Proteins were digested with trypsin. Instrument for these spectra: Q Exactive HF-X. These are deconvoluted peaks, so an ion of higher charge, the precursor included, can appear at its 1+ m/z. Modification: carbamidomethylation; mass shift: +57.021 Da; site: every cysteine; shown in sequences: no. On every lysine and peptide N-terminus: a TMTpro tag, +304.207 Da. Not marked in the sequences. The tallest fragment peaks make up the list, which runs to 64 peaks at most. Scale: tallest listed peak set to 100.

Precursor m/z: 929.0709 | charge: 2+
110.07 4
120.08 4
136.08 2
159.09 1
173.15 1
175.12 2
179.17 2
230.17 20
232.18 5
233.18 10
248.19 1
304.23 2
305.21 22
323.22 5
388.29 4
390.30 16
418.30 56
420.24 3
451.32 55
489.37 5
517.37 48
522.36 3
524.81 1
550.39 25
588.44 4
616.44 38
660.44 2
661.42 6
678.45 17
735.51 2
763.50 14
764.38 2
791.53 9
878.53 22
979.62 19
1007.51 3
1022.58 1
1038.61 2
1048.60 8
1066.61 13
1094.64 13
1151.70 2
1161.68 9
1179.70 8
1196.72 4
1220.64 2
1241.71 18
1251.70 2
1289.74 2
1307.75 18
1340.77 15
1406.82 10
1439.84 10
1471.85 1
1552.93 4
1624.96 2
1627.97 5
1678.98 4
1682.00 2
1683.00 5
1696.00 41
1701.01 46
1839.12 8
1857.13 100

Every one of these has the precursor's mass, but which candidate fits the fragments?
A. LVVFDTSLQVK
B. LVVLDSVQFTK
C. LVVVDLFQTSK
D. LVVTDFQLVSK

Choice A, LVVFDTSLQVK. Matched fragment ions of the b and y series: 18 for A, 8 for B, 8 for C and 8 for D.

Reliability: 99%
Fragment annotation: 120.08 [F immonium]; 305.21 [tag ion]; 390.30 [a1]; 418.30 [b1]; 451.32 [y1]; 489.37 [a2]; 517.37 [b2]; 550.39 [y2]; 588.44 [a3]; 616.44 [b3]; 660.44 [y3-H2O]; 661.42 [y3-NH3]; 678.45 [y3]; 735.51 [a4]; 763.50 [b4]; 791.53 [y4]; 878.53 [b5]; 979.62 [y6]; 1038.61 [a7]; 1048.60 [b7-H2O]; 1066.61 [b7]; 1094.64 [y7]; 1151.70 [a8]; 1161.68 [b8-H2O]; 1179.70 [b8]; 1241.71 [y8]; 1289.74 [b9-H2O]; 1307.75 [b9]; 1340.77 [y9]; 1406.82 [b10]; 1439.84 [y10]; 1857.13 [p]